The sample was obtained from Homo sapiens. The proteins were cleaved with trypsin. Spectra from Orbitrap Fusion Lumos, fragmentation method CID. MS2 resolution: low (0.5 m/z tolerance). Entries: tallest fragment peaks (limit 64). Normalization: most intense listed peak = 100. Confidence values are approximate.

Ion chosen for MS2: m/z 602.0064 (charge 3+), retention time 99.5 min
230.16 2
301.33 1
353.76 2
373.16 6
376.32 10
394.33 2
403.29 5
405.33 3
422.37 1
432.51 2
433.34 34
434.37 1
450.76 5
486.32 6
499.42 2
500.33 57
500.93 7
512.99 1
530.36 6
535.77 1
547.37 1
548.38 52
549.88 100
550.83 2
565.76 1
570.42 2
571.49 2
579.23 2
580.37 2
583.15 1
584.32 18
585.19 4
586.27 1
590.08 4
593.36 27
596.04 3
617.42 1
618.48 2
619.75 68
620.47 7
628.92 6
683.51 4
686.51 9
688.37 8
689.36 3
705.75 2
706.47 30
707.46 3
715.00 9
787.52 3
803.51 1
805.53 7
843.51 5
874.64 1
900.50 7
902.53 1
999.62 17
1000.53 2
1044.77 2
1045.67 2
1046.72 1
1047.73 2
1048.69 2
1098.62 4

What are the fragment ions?
b_9²⁺ (549.88), b_11-H2O²⁺ (619.75), b_8²⁺ (500.33), y_3 (548.38), y_2 (433.34), y_5 (706.47), b_10²⁺ (593.36), b_10-H2O²⁺ (584.32), b_8 (999.62), y_1 (376.32), b_13²⁺ (715.00), b_12²⁺ (686.51), y_5-H2O (688.37), b_7 (900.50), y_6 (805.53), b_11²⁺ (628.92), y_3-H2O (530.36), b_7²⁺ (450.76), y_6²⁺ (403.29), b_6 (843.51), b_5 (683.51), b_9 (1098.62), y_6-H2O (787.52), y_5 iso1 (707.46), y_5-H2O iso1 (689.36), b_4 (570.42), y_5²⁺ (353.76), b_8 iso1 (1000.53), y_2 iso1 (434.37)

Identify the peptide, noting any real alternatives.
[TMT6plex]-PATALC[Carbamidomethyl]GVVSADGK[TMT6plex]
Probability: 99%

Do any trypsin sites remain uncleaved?
No.